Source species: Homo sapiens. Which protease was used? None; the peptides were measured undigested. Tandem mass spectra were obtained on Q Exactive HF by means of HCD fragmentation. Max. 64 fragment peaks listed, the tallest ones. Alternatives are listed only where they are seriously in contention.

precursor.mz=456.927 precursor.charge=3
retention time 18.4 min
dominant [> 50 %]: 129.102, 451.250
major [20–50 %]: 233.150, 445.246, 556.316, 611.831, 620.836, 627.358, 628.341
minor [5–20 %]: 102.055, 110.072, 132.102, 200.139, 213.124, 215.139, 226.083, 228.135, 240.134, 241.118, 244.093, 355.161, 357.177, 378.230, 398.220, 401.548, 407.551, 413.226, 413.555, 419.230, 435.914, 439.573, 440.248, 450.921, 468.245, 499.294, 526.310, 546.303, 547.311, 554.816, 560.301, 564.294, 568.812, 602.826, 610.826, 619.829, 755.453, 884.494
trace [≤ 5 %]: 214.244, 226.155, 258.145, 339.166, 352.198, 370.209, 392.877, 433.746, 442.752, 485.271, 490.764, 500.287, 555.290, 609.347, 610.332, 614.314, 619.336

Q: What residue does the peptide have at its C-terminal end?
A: Leucine or isoleucine, i.e. L/I.

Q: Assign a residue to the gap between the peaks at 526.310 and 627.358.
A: Between the peaks lies a gap of 101.048, matching threonine (T), for which the residue mass is 101.048.

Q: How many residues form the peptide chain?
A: 11 residues long.

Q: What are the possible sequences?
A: KENLEKTRHTL, 99%

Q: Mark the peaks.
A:
ion	m/z
y1	132.102
y2	233.150
y3	370.209
y4	526.310
y5	627.358
y6	755.453
y6++	378.230
y7	884.494
y7++	442.752
y8++	499.294
y9++	556.316
y10++	620.836
b2	258.145
b4	485.271
b5	614.314
b8++	500.287
b9++	568.812
b10++	619.336
y2-H2O	215.139
y3-H2O	352.198
y5-H2O	609.347
y5-NH3	610.332
y7-H2O++	433.746
y9-H2O++	547.311
y10-H2O++	611.831
b2-H2O	240.134
b2-NH3	241.118
b3-NH3	355.161
b4-NH3	468.245
b7-H2O++	413.226
b9-NH3++	560.301
b10-NH3++	610.826
precursor-H2O+++	450.921
precursor-NH3+++	451.250
internal-NL-CO	200.139
internal-EN-H2O	226.083
internal-NL	228.135
internal-EN	244.093
internal-ENL-H2O	339.166
internal-ENL	357.177
immonium E	102.055
immonium H	110.072

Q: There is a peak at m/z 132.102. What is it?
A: m/z 132.102 corresponds to y1, i.e. the last residue (L), charge 1+.

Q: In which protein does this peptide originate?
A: Caveolae-associated protein 1 (CAVIN1, Q6NZI2), residues 260 to 270.